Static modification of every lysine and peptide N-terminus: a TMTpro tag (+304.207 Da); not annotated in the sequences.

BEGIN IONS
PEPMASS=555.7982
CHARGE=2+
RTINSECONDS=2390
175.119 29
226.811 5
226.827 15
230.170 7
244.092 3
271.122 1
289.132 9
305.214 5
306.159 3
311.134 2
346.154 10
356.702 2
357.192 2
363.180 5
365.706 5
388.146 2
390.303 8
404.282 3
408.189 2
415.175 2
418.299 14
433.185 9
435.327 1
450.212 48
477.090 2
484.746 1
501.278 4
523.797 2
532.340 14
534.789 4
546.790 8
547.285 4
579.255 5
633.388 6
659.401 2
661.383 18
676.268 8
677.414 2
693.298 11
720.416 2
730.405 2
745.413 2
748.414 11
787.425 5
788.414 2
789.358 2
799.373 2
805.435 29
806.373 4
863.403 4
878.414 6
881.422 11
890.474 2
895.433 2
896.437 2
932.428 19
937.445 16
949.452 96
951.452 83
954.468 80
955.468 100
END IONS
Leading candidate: LNESGMR
Certainty: 99%
Also possible: -
Elemental formula: C39[13C]7H80N12[15N]2O15S | Calculated monoisotopic mass: 1109.5824 Da | Precursor mass error: -0.5 ppm | Bonds covered: 6 of 6 | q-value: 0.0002 | Protein match: Imidazole glycerol phosphate synthase subunit HisH (hisH, P60597) | Residues: 56-62 | Observed mass: 1109.582 Da | Residues the ladder does not order: none
Identified fragments:
- 175.119: y1
- 289.132: y2-NH3
- 305.214: whole tag
- 306.159: y2
- 346.154: y3-NH3
- 363.180: y3
- 388.146: int(NESG)
- 390.303: a1
- 418.299: b1
- 433.185: y4-NH3
- 450.212: y4
- 532.340: b2
- 546.790: p-H2O²⁺
- 547.285: p-NH3²⁺
- 579.255: y5
- 633.388: a3
- 661.383: b3
- 676.268: y6-NH3
- 693.298: y6
- 720.416: a4
- 730.405: b4-H2O
- 748.414: b4
- 787.425: b5-H2O
- 788.414: b5-NH3
- 805.435: b5

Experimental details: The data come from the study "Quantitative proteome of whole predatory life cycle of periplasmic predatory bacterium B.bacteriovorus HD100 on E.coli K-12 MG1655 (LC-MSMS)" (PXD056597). The sample was prepared from Bdellovibrio bacteriovorus HD100. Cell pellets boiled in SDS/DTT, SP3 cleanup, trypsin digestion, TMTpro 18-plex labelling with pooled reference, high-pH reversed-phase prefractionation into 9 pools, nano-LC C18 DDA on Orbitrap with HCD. Sample conditions: strain: HD100 and K-12 MG1655; material: cell pellet; genotype: wild type; medium: Ca/HEPES buffer. The digesting enzyme was trypsin. Spectra from Orbitrap Fusion Lumos.